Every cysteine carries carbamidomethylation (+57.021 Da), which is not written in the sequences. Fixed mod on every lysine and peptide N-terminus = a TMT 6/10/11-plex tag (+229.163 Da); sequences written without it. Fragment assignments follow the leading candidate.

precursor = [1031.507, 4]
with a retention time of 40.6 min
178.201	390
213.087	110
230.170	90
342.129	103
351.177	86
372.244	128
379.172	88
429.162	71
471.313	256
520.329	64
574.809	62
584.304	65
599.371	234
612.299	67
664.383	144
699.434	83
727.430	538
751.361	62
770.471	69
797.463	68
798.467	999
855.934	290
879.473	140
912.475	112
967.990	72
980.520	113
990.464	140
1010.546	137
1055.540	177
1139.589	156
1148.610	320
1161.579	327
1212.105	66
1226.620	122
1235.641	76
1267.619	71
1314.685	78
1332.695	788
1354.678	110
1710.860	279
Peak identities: [(520.329, "y3 +GSK"), (664.383, "y5 +GS"), (879.473, "y7 +SQ"), (980.520, "y8 +T"), (1148.610, "y10 +PA"), (574.809, "y10++"), (1235.641, "y11 +S"), (1332.695, "y12 +P"), (1710.860, "y16"), (855.934, "y16++"), (912.475, "y17++ +L"), (1055.540, "y20++ +GTQ"), (1161.579, "y22++ +PD"), (1212.105, "y23++ +T"), (372.244, "b2 +AA"), (471.313, "b3 +V"), (599.371, "b4 +Q"), (727.430, "b5 +Q"), (798.467, "b6 +A"), (1010.546, "b8 +PD"), (1139.589, "b9 +E"), (1226.620, "b10 +S"), (1354.678, "b11 +Q"), (1314.685, "y12-H2O"), (967.990, "y18-NH3++"), (1267.619, "y24-NH3++"), (699.434, "a5"), (770.471, "a6"), (213.087, "internal PD"), (342.129, "internal PDE"), (379.172, "internal PSGH"), (429.162, "internal PDES"), (612.299, "internal PDGTQL"), (230.170, "tag ion")]
Best match: AAVQQAPDESQM[Oxidation]AQTPDGTQLPSGHPSPATSQGSGSK
Est. probability: 99%
Modified residues: oxidation on M12
Formula: C165[13C]8H278N48[15N]2O64S
Share of listed intensity explained: 89%
Protein: 5-aminolevulinate synthase, non-specific, mitochondrial (Alas1, Q8VC19)
Position in protein: 73-109
Taxon: Mus musculus
Neutral mass: 4121.999 Da

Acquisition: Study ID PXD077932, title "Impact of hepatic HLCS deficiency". Taxon: Mus musculus. Sample details: run type: fraction series; material: liver; genotype: Hlcs floxed; time: 24 h fasted; tmt mix: eGFP-injected control and iCre-injected Hlcs liver knockout; fraction: 18. The peptides result from digestion with trypsin. The spectra come from Orbitrap Fusion Lumos, and fragmentation was by HCD.